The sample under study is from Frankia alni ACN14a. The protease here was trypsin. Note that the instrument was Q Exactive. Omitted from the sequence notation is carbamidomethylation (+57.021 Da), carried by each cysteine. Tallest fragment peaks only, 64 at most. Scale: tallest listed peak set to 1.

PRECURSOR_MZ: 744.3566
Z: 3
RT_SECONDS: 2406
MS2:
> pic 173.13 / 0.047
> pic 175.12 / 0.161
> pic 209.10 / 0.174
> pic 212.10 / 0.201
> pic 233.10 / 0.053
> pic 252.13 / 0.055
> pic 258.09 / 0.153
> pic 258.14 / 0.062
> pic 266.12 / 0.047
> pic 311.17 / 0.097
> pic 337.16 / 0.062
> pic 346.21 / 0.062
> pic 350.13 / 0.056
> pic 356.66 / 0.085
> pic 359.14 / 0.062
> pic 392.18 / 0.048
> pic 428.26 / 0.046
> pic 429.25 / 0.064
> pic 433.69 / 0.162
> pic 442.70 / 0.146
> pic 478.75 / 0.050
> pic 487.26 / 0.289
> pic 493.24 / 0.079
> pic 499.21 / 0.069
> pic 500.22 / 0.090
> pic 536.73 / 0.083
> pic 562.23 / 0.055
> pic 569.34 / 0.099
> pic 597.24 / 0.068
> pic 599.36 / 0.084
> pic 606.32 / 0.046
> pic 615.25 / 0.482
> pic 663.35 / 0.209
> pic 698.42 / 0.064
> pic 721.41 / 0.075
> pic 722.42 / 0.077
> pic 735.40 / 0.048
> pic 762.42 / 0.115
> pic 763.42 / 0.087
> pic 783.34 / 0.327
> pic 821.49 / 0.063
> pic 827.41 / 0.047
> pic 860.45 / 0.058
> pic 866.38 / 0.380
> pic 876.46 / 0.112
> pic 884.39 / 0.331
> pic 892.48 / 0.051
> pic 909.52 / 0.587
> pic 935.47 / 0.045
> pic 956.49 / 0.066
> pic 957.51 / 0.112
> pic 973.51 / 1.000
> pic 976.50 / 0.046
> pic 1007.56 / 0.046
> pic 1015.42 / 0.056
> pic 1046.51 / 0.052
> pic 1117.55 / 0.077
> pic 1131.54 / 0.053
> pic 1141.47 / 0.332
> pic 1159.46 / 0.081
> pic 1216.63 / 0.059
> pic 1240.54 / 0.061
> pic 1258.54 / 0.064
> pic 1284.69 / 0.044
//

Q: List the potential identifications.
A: AHGAYDPATMGSVPNVGLM(ox)AQK
Probability correct: 99%

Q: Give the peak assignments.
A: 209.10 is b_2 | 212.10 is int PN | 233.10 is int TM | 258.14 is y_2-NH3 | 266.12 is b_3 | 311.17 is int VPN | 337.16 is b_4 | 346.21 is y_3 | 350.13 is int AYD | 356.66 is b_7^2 | 392.18 is b_8^2 | 429.25 is y_4-CH4SO | 433.69 is b_9-H2O^2 | 442.70 is b_9^2 | 478.75 is y_9-NH3^2 | 487.26 is y_9^2 | 493.24 is y_4 | 499.21 is b_10-H2O^2 | 500.22 is b_5 | 536.73 is b_11^2 | 597.24 is b_6-H2O | 606.32 is y_5 | 615.25 is b_6 | 663.35 is y_6 | 698.42 is y_7-CH4SO | 762.42 is y_7 | 783.34 is b_8 | 866.38 is b_9-H2O | 876.46 is y_8 | 884.39 is b_9 | 909.52 is y_9-CH4SO | 956.49 is y_9-NH3 | 973.51 is y_9 | 1015.42 is b_10 | 1141.47 is b_12-H2O | 1216.63 is y_12 | 1240.54 is b_13-H2O | 1258.54 is b_13